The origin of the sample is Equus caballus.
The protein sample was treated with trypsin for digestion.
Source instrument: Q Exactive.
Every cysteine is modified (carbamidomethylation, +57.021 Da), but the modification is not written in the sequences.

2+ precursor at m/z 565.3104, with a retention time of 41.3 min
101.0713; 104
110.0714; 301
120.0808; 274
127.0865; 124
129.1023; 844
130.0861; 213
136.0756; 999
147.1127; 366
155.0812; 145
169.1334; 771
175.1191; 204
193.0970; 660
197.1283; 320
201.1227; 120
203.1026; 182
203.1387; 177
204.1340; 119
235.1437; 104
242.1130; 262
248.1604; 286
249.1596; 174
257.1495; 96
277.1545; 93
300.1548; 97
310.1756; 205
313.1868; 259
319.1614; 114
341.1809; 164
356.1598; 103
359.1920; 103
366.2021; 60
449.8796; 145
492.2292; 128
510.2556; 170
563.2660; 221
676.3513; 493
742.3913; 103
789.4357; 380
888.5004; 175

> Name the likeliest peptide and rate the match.
SGPVILADETK (almost certain)

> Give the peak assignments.
129.1023 is y1-H2O, 130.0861 is y1-NH3, 147.1127 is y1, 242.1130 is b3, 248.1604 is y2, 300.1548 is int(LAD), 313.1868 is a4, 341.1809 is b4, 359.1920 is y3-H2O, 492.2292 is y4, 563.2660 is y5, 676.3513 is y6, 789.4357 is y7, 888.5004 is y8

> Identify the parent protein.
ADP ribosylation factor interacting protein 1 (ARFIP1, A0A9L0SPK4), residues 196 to 206.

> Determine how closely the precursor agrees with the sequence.
Error in ppm: +3.2 (calculated m/z 565.3086).

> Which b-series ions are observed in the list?
b3 and b4.